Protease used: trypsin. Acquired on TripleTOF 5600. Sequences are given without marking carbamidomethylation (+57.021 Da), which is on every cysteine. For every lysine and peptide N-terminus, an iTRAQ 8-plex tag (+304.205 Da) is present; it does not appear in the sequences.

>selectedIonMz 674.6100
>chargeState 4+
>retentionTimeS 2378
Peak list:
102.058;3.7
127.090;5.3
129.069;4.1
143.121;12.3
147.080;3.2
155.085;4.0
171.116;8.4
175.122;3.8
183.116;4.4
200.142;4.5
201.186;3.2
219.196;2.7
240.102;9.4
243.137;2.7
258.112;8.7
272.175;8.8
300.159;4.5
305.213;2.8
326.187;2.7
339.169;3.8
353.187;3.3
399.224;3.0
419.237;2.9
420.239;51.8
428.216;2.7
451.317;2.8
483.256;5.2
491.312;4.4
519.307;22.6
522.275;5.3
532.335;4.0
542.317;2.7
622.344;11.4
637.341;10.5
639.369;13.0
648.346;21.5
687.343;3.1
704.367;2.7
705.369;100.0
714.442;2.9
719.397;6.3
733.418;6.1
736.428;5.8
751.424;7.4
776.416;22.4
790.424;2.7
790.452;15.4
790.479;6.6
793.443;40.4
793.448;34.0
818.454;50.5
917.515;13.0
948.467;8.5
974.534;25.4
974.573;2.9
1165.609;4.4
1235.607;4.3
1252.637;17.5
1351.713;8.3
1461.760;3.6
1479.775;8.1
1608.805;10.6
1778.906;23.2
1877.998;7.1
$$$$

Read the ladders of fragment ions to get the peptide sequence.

Precursor neutral mass is 2694.411 Da (m/z 674.6100, charge state 4+).

Stepping through the y ions from the C-terminus, beginning from water plus a proton (19.018):
y1 175.122: +156.104 = R
y? 542.317: +367.195 = a gap, not read here
y? 639.369: +97.052 = P
y? 736.428: +97.059 = P
y? 793.443: +57.015 = G
y? 1165.609: +372.166 = perhaps W + W
y? 1252.637: +87.028 = S
y? 1351.713: +99.076 = V
y? 1479.775: +128.062 = Q
y? 1608.805: +129.030 = E
y? 1778.906: +170.101 = possibly A + V, or G + L/I (order not shown)
Beyond the last y ion, up to the whole peptide (MH+): 916.51 = a gap, not read here

For the b series, read from the N-terminus and start from a proton (1.007):
b1 420.239: +419.232 = D with the terminal +304.21
b2 519.307: +99.068 = V
b3 648.346: +129.039 = E
b4 705.369: +57.023 = G
b5 818.454: +113.085 = L/I
b6 917.515: +99.061 = V
b7 974.534: +57.019 = G

Given the precursor mass, the b ion at 974.534 and the y ion at 1608.805 break bonds that are 113.09 apart: L/I

Together the steps give DVEGLVGLEQVS{372.166}GPP{367.195}R, with each open stretch written as its mass. L stands for leucine or isoleucine, which have the same mass.

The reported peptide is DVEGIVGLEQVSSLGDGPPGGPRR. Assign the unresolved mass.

- SLGD: calculated 372.164, observed 372.166
- GGPR: calculated 367.197, observed 367.195
Its calculated mass is 2694.424 Da, and the precursor gives 2694.411.

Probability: 99%
Ions assigned: 175.122: y1, 542.317: y5, 639.369: y6, 736.428: y7, 793.443: y8, 483.256: y10++, 1165.609: y12, 1252.637: y13, 1351.713: y14, 1479.775: y15, 1608.805: y16, 1778.906: y18, 1877.998: y19, 420.239: b1, 519.307: b2, 648.346: b3, 705.369: b4, 818.454: b5, 917.515: b6, 974.534: b7, 622.344: y6-NH3, 719.397: y7-NH3, 776.416: y8-NH3, 948.467: y10-NH3, 1235.607: y13-NH3, 1461.760: y15-H2O, 491.312: a2, 399.224: internal-VEGI, 428.216: internal-GLEQ, 305.213: intact tag